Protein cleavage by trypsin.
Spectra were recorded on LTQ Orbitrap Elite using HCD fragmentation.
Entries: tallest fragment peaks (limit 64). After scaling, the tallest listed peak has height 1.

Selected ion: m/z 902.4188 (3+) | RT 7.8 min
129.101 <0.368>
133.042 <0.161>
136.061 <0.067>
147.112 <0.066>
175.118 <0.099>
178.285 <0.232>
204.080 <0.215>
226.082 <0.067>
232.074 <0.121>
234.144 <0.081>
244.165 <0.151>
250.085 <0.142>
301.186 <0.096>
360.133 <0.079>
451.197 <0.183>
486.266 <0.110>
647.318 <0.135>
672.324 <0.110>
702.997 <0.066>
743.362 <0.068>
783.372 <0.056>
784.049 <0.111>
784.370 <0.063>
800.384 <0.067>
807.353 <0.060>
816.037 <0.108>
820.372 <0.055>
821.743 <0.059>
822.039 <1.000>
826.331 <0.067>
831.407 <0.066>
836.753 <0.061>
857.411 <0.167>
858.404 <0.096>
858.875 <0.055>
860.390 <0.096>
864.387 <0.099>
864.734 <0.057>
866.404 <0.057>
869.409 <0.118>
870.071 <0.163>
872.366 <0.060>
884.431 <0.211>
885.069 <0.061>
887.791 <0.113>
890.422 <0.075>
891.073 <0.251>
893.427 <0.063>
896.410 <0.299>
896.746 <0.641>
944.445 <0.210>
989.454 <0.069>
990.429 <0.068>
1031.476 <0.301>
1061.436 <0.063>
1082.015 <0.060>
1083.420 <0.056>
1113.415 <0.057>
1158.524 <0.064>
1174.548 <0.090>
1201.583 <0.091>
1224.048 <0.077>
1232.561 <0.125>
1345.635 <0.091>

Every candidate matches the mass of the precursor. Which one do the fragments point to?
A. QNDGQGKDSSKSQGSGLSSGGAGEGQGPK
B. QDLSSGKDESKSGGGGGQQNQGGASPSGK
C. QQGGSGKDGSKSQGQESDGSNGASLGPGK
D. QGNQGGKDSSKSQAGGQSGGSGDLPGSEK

Answer: A (QNDGQGKDSSKSQGSGLSSGGAGEGQGPK).

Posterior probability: 0.99
Annotated peaks: 129.101 = y1-H2O, 147.112 = y1, 226.082 = b2-NH3, 244.165 = y2, 301.186 = y3, 486.266 = y5, 672.324 = y7, 743.362 = y8, 783.372 = y9-NH3, 800.384 = y9, 826.331 = b8-NH3, 857.411 = y10, 896.410 = prec-H2O+++, 896.746 = prec-NH3+++, 944.445 = y11, 989.454 = y22++, 1031.476 = y12, 1082.015 = y24++, 1174.548 = y26++, 1201.583 = y14, 1232.561 = b12, 1345.635 = y16